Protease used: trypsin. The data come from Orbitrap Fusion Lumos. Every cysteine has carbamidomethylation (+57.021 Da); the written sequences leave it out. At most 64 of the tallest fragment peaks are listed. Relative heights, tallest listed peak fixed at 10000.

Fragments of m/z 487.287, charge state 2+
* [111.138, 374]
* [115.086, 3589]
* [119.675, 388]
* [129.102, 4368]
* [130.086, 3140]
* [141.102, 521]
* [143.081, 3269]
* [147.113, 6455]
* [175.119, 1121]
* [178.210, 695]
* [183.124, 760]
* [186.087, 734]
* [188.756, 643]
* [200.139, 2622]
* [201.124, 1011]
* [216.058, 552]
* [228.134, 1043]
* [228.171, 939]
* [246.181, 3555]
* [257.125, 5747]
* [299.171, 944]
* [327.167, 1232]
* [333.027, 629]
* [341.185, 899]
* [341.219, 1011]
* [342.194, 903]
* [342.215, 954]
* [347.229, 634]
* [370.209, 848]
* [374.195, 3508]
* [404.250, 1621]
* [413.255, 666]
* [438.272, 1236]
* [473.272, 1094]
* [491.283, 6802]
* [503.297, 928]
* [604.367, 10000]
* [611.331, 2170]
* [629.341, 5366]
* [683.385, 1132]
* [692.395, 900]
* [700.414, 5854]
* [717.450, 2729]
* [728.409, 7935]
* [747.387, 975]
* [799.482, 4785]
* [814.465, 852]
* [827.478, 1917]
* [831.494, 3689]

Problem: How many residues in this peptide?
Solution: Length: 10 residues.

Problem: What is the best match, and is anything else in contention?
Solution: AANLISGTVK [99%]

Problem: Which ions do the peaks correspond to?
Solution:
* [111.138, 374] unknown
* [115.086, 3589] a2
* [119.675, 388] unknown
* [129.102, 4368] y1-H2O
* [130.086, 3140] y1-NH3
* [141.102, 521] unknown
* [143.081, 3269] b2
* [147.113, 6455] y1
* [175.119, 1121] unknown
* [178.210, 695] unknown
* [183.124, 760] unknown
* [186.087, 734] int. AN
* [188.756, 643] unknown
* [200.139, 2622] int. NL-CO
* [201.124, 1011] int. IS
* [216.058, 552] unknown
* [228.134, 1043] int. NL
* [228.171, 939] y2-H2O
* [246.181, 3555] y2
* [257.125, 5747] b3
* [299.171, 944] int. ANL
* [327.167, 1232] unknown
* [333.027, 629] unknown
* [341.185, 899] unknown
* [341.219, 1011] int. NLI
* [342.194, 903] unknown
* [342.215, 954] a4
* [347.229, 634] y3
* [370.209, 848] b4
* [374.195, 3508] unknown
* [404.250, 1621] y4
* [413.255, 666] unknown
* [438.272, 1236] unknown
* [473.272, 1094] y5-H2O
* [491.283, 6802] y5
* [503.297, 928] unknown
* [604.367, 10000] y6
* [611.331, 2170] unknown
* [629.341, 5366] unknown
* [683.385, 1132] unknown
* [692.395, 900] unknown
* [700.414, 5854] unknown
* [717.450, 2729] y7
* [728.409, 7935] unknown
* [747.387, 975] unknown
* [799.482, 4785] unknown
* [814.465, 852] y8-NH3
* [827.478, 1917] unknown
* [831.494, 3689] y8

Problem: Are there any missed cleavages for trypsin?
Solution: Zero.

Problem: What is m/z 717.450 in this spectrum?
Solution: That peak, m/z 717.450, is y7: the last 7 residues (LISGTVK), charge 1+.

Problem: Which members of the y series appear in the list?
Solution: y1, y2, y3, y4, y5, y6, y7 and y8.